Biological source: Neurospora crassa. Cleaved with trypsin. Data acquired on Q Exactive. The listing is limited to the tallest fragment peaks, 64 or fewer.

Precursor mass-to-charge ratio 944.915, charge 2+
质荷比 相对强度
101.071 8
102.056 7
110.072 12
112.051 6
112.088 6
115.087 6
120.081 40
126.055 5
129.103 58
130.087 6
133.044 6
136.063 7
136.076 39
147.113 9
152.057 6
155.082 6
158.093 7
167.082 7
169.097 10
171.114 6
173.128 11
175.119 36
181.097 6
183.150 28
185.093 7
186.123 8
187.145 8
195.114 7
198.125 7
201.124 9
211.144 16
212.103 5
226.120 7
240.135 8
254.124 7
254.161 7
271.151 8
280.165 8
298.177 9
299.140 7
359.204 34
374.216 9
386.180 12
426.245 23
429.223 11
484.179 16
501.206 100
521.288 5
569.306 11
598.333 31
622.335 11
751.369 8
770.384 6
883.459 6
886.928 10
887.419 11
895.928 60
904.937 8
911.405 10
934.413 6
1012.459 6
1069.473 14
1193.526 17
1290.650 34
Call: NRDDPFYIGDLGS[Phospho]PSR
Estimated confidence: almost certain, 98%
Molecular formula: C78H118N23O30P; Calculated mass: 1887.8153 Da; Explained intensity: 52%; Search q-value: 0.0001
Marked peaks: 112.088: imm(R-NH3) | 120.081: imm(F) | 136.076: imm(Y) | 158.093: y1-NH3 | 167.082: int PS-H2O | 171.114: int IG | 175.119: y1 | 185.093: int PS | 254.124: b2-NH3 | 271.151: b2 | 359.204: y3 | 386.180: b3 | 484.179: b4-NH3 | 501.206: b4 | 598.333: y6-H3PO4 | 770.384: y8-H3PO4 | 883.459: y9-H3PO4 | 895.928: p-H3PO4^2+ | 1193.526: b10 | 1290.650: y12-H3PO4